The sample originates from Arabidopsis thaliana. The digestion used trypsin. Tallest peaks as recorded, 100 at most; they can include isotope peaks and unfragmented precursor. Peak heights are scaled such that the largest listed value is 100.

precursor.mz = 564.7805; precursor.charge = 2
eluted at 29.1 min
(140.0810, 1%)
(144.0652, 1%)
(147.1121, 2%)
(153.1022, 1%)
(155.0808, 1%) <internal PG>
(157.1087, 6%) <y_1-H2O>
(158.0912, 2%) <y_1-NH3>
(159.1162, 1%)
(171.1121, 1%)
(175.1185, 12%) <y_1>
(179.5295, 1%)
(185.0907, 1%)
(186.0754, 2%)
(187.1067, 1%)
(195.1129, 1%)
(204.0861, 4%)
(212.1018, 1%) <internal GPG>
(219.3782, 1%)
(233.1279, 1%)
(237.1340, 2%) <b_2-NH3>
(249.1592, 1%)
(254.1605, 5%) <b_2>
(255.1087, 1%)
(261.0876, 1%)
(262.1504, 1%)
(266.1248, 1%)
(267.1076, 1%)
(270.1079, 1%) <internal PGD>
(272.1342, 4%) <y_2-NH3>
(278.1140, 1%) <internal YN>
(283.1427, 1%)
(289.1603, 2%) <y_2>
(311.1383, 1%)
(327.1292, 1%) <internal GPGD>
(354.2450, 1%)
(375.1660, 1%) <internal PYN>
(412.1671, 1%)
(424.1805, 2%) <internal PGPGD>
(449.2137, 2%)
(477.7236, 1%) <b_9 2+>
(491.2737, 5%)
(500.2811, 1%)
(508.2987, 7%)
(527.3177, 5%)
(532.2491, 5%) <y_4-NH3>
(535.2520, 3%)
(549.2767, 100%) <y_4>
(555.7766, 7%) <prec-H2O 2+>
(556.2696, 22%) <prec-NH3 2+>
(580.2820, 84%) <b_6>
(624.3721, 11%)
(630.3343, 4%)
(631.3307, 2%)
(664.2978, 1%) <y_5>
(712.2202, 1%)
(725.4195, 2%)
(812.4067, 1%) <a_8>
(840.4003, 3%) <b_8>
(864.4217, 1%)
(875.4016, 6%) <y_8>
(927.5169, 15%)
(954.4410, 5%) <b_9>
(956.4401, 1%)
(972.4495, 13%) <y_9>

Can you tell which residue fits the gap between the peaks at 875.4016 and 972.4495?
A residue mass of 97.0528, that of proline (P), matches the observed gap of 97.0479.

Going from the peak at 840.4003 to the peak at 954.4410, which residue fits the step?
A residue mass of 114.0429, that of asparagine (N), matches the observed gap of 114.0407.

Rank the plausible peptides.
1. RPGPGDPYNR (99%)

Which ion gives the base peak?
For m/z 549.2767, the assignment is y_4: the last 4 residues (PYNR), charge 1+.

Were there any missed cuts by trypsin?
The peptide contains none.

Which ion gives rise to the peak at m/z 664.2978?
The signal at m/z 664.2978 corresponds to y_5, namely the last 5 residues (DPYNR), charge 1+.